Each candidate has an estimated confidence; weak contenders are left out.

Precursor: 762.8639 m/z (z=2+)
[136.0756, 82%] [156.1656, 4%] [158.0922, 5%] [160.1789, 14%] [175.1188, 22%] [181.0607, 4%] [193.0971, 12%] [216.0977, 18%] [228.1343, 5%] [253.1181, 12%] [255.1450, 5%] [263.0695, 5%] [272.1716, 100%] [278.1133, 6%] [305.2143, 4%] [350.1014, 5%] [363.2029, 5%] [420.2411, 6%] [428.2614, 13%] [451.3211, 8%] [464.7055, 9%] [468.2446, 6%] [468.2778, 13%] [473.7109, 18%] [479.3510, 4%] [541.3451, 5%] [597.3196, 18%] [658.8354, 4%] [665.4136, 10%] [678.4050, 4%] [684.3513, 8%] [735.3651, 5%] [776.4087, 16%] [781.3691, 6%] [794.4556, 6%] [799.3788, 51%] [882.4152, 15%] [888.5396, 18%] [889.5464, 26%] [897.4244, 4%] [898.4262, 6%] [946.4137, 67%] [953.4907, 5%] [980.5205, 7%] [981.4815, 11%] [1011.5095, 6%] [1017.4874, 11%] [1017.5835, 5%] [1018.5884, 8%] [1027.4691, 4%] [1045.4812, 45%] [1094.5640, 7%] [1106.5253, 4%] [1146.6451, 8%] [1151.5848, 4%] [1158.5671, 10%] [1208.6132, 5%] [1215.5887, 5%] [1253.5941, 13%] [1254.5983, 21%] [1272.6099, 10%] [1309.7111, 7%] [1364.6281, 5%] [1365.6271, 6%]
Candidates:
1. [TMTpro]-YESDM[Oxidation]VIGGYA | 0.99
Modified residues: a TMTpro tag on the N-terminus and oxidation on M5
Molecular formula: C61[13C]7H102N12[15N]2O23S
Error: -0.4 ppm
Explained intensity: 50%
Bonds covered: 9 of 10
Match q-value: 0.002
Protein match: Leucine-rich PPR motif-containing protein, mitochondrial (Lrpprc, Q6PB66)
Measured neutral mass: 1523.713 Da
Stretches of unproven order: Y10-A11
Fragment ions: {"imm. Y": 136.08, "internal IGG": 228.13, "y2": 253.12, "internal DM[Oxidation]": 263.07, "internal GGY": 278.11, "tag ion": 305.21, "internal SDM[Oxidation]": 350.10, "b1": 468.28, "b2": 597.32, "b3": 684.35, "b4-H2O": 781.37, "b4": 799.38, "b5-CH4SO": 882.42, "b5": 946.41, "b6-CH4SO": 981.48, "a6": 1017.49, "b6-H2O": 1027.47, "b6": 1045.48, "b7-CH4SO": 1094.56, "b8-CH4SO": 1151.58, "b7": 1158.57, "b9-CH4SO": 1208.61, "b8": 1215.59, "b9-H2O": 1254.60, "b9": 1272.61}

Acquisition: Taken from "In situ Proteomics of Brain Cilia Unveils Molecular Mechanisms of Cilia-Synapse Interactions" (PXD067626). Species: Mus musculus. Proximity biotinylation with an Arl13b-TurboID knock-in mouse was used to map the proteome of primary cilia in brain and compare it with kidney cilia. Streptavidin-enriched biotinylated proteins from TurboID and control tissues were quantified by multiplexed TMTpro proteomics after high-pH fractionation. Conditions of this sample: extract: streptavidin-enriched biotinylated proteins; fraction: fraction 3. Protease used: trypsin. Fragmentation method: HCD.